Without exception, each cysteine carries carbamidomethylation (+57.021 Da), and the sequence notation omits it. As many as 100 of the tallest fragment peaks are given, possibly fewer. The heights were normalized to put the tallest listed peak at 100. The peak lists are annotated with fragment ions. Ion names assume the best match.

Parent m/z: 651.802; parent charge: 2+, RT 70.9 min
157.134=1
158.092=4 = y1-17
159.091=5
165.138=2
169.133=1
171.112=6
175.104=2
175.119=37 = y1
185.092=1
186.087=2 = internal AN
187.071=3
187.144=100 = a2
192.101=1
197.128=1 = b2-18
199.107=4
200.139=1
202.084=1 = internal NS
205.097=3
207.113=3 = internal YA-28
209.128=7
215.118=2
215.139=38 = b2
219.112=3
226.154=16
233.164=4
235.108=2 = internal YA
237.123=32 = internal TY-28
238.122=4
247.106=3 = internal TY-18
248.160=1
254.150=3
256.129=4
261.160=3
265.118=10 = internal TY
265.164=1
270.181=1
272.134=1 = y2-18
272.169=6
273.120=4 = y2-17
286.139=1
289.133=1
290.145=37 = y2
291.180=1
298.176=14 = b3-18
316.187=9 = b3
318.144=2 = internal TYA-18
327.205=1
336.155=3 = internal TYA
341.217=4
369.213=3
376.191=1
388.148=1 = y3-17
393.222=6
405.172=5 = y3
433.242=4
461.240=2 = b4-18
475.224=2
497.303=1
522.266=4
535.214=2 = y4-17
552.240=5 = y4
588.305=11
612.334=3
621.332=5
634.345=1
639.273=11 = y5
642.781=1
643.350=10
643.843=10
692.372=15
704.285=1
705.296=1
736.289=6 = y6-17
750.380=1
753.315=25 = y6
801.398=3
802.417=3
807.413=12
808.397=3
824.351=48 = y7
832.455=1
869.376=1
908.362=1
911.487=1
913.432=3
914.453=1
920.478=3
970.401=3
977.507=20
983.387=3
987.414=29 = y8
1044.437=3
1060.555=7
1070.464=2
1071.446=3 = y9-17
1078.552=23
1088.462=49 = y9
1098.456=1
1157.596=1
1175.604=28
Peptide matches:
1) TLTYANSFDDR: 99%
Formula: C56H83N15O21; Monoisotopic mass: 1301.5888 Da; Share of listed intensity explained: 62%; From protein: Phospholipid/glycerol acyltransferase domain-containing protein (SPO0716, Q5LVI5); Residues: 28-38; Protein's organism: Ruegeria pomeroyi; Order not fixed by the main ion series: T1-L2
Probable second peptide in the scan: KPTGIDAVEFAR, 2+, precursor 652.35. Ions: b2 226.154, b3 327.205, y3 393.222, y4 522.266, b6 612.334, y5 621.332, y6 692.372, b9 911.487, y8 920.478, y9 977.507, y10 1078.552, y11 1175.604

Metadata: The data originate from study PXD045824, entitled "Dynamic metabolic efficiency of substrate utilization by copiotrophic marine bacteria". Organisms in this study: Alteromonas macleodii and Ruegeria pomeroyi DSS-3. Protein cleavage by trypsin. The instrument in this experiment was Orbitrap Fusion.